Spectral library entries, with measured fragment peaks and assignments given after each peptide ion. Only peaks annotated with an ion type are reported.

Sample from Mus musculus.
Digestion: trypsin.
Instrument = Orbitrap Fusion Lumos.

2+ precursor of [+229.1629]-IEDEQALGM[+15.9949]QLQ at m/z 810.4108
#1 101.071:4 immonium Q
#2 102.055:2 immonium E
#3 147.076:18 y(1)
#4 205.064:10 int. GM[+15.9949]
#5 230.170:13 tag ion
#6 242.149:6 y(2)-H2O
#7 243.133:3 y(2)-NH3
#8 260.160:9 y(2)
#9 276.101:9 int. M[+15.9949]Q
#10 315.259:4 a(1)
#11 318.148:3 int. LGM[+15.9949]
#12 333.122:14 int. GM[+15.9949]Q
#13 343.254:9 b(1)
#14 370.208:6 y(3)-H2O
#15 389.185:4 int. M[+15.9949]QL
#16 446.206:8 int. LGM[+15.9949]Q
#17 472.296:8 b(2)
#18 587.323:30 b(3)
#19 688.371:5 a(4)
#20 716.366:26 b(4)
#21 816.429:14 a(5)
#22 826.412:2 b(5)-H2O
#23 844.424:62 b(5)
#24 887.466:13 a(6)
#25 897.450:5 b(6)-H2O
#26 898.436:3 b(6)-NH3
#27 915.461:100 b(6)
#28 1000.551:9 a(7)
#29 1010.534:2 b(7)-H2O
#30 1028.546:48 b(7)
#31 1068.541:2 b(8)-NH3
#32 1085.567:32 b(8)
#33 1168.603:8 b(9)-CH4SO
#34 1232.602:6 b(9)
#35 1296.662:2 b(10)-CH4SO
Chance of being right: 99%

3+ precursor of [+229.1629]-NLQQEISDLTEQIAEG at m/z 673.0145
#1 101.071:11 immonium Q
#2 102.055:21 immonium E
#3 187.071:43 y(2)-H2O
#4 230.170:32 tag ion
#5 258.109:27 y(3)-H2O
#6 316.150:9 int. ISD
#7 344.213:18 b(1)
#8 359.156:14 int. TEQ
#9 417.198:8 int. SDLT
#10 457.298:38 b(2)
#11 585.356:73 b(3)
#12 713.415:43 b(4)
#13 814.462:10 a(5)
#14 825.430:9 b(5)-NH3
#15 842.457:100 b(5)
#16 955.541:28 b(6)
#17 1042.570:8 b(7)
#18 1157.600:29 b(8)
Chance of being right: 99%

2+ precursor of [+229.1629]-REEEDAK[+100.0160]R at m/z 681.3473
#1 112.087:5 immonium R-NH3
#2 158.092:3 y(1)-NH3
#3 175.119:34 y(1)
#4 230.170:14 tag ion
#5 386.271:7 b(1)
#6 444.717:13 b(5)++
#7 474.267:45 y(3)
#8 515.314:5 b(2)
#9 589.294:6 y(4)
#10 594.290:6 b(7)++
#11 644.356:8 b(3)
#12 672.340:29 p-H2O++
#13 672.833:100 p-NH3++
#14 718.337:6 y(5)
#15 773.398:10 b(4)
#16 847.379:4 y(6)
#17 871.399:13 b(5)-NH3
#18 888.425:58 b(5)
#19 942.431:3 b(6)-NH3
#20 959.463:10 b(6)
#21 976.420:10 y(7)
#22 1159.577:6 a(7)
#23 1187.570:9 b(7)
Chance of being right: 90%

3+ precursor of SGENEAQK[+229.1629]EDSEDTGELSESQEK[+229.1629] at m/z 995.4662
#1 102.055:7 immonium E
#2 145.061:6 b(2)
#3 159.076:9 int. TG
#4 187.071:13 int. GE
#5 230.170:69 tag ion
#6 244.093:11 int. EN
#7 274.103:11 b(3)
#8 300.155:7 int. GEL
#9 376.276:64 y(1)
#10 388.146:9 b(4)
#11 487.309:10 y(2)-H2O
#12 500.162:10 b(5)-NH3
#13 505.318:49 y(2)
#14 517.190:16 b(5)
#15 616.352:11 y(3)-NH3
#16 633.376:30 y(3)
#17 720.409:69 y(4)
#18 831.441:13 y(5)-H2O
#19 849.452:42 y(5)
#20 918.467:7 y(6)-H2O
#21 936.483:100 y(6)
#22 1049.567:34 y(7)
#23 1073.542:14 b(8)
#24 1235.629:18 y(9)
#25 1336.678:9 y(10)
Chance of being right: 99%

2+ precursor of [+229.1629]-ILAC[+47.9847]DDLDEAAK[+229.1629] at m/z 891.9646
#1 230.170:61 tag ion
#2 315.259:43 a(1)
#3 343.254:100 b(1)
#4 376.276:56 y(1)
#5 428.343:8 a(2)
#6 447.313:43 y(2)
#7 456.338:84 b(2)
#8 499.380:7 a(3)
#9 518.350:32 y(3)
#10 527.375:79 b(3)
#11 629.382:11 y(4)-H2O
#12 647.392:35 y(4)
#13 744.409:2 y(5)-H2O
#14 762.419:40 y(5)
#15 793.397:3 b(5)
#16 857.492:1 y(6)-H2O
#17 875.503:21 y(6)
#18 908.423:4 b(6)
#19 972.518:3 y(7)-H2O
#20 973.505:1 y(7)-NH3
#21 990.529:31 y(7)
#22 1087.545:7 y(8)-H2O
#23 1088.533:2 y(8)-NH3
#24 1105.557:47 y(8)
#25 1238.539:1 y(9)-H2O
#26 1256.550:2 y(9)
Chance of being right: 90%